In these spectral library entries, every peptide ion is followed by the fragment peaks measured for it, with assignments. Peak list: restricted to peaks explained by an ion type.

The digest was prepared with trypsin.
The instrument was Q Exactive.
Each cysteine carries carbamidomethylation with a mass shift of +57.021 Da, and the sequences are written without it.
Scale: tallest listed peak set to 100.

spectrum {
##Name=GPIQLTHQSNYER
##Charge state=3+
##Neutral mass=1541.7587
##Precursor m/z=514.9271
110.071 <2> = Imm-H
127.086 <6> = a2
155.081 <8> = b2
175.119 <3> = y1
242.149 <4> = int(IQ)
467.211 <30> = y7++
517.741 <12> = y8++
581.268 <7> = y4
611.797 <5> = b11-NH3++
629.297 <74> = y10-H2O++
668.298 <70> = y5
694.848 <44> = y11++
796.358 <100> = y6
933.412 <63> = y7
1034.466 <70> = y8
1147.546 <45> = y9
}
Probability correct: 98%